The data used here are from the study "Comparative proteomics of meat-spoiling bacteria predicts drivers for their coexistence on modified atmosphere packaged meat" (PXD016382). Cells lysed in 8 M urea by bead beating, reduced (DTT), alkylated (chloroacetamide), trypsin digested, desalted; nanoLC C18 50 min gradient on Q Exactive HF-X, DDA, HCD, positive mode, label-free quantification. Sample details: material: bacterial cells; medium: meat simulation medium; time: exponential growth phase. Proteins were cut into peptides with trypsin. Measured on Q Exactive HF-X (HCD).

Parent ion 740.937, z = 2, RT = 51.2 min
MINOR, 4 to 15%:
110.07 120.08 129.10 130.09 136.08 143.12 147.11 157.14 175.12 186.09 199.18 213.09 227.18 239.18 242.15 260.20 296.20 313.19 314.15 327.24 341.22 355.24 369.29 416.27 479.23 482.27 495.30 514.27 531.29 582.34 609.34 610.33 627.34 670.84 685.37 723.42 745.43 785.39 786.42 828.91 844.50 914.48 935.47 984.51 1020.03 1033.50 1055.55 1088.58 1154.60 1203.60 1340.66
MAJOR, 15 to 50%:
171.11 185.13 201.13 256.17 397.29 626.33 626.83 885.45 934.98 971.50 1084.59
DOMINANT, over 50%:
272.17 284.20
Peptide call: AVIIIGGATGAIGDPR - 0.99
Formula: C65H113N19O20 | Calculated mass: 1479.8409 Da | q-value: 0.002 | Observed mass: 1479.859 Da | Order taken from the database: A1-V2, G7-A8, G10-D14
Ions assigned: y(2) (272.17) | b(3) (284.20) | y(11) (971.50) | b(4) (397.29) | b(2) (171.11) | y(12) (1084.59) | y(1) (175.12) | y(6)-H2O (610.33) | a(2) (143.12) | internal-GAI (242.15) | y(10) (914.48) | a(4) (369.29) | y(8) (786.42) | internal-IIGG (341.22) | y(7) (685.37) | internal-GGA (186.09)